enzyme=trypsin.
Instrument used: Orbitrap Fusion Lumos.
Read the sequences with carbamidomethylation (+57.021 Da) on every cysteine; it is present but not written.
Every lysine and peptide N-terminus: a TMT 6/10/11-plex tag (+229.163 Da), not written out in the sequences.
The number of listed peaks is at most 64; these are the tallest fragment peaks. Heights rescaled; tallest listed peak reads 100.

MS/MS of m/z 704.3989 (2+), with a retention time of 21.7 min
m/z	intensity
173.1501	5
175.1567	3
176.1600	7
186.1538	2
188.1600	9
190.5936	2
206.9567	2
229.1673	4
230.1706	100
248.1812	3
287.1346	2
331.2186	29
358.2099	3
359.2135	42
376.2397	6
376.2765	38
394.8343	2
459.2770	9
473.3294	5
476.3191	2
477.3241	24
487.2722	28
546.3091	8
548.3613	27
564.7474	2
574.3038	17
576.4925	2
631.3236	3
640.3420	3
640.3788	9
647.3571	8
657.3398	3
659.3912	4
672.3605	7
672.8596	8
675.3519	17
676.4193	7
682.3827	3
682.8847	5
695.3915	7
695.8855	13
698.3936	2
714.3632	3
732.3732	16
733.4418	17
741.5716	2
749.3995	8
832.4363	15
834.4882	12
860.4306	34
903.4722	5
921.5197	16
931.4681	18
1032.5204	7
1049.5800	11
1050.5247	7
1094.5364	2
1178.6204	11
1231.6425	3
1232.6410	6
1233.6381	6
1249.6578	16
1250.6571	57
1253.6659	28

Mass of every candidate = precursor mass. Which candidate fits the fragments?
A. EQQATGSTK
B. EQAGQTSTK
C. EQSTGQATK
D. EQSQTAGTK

Choice C (EQSTGQATK).

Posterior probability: 0.99
Fragment assignments: 230.17 [cleaved tag] | 287.13 [TGQ internal] | 331.22 [a1] | 359.21 [b1] | 376.28 [y1] | 459.28 [a2] | 477.32 [y2] | 487.27 [b2] | 546.31 [a3] | 548.36 [y3] | 574.30 [b3] | 647.36 [a4] | 657.34 [b4-H2O] | 659.39 [y4-NH3] | 675.35 [b4] | 676.42 [y4] | 695.39 [prec-H2O++] | 695.89 [prec-NH3++] | 714.36 [b5-H2O] | 732.37 [b5] | 733.44 [y5] | 832.44 [a6] | 834.49 [y6] | 860.43 [b6] | 903.47 [a7] | 921.52 [y7] | 931.47 [b7] | 1032.52 [b8] | 1049.58 [y8]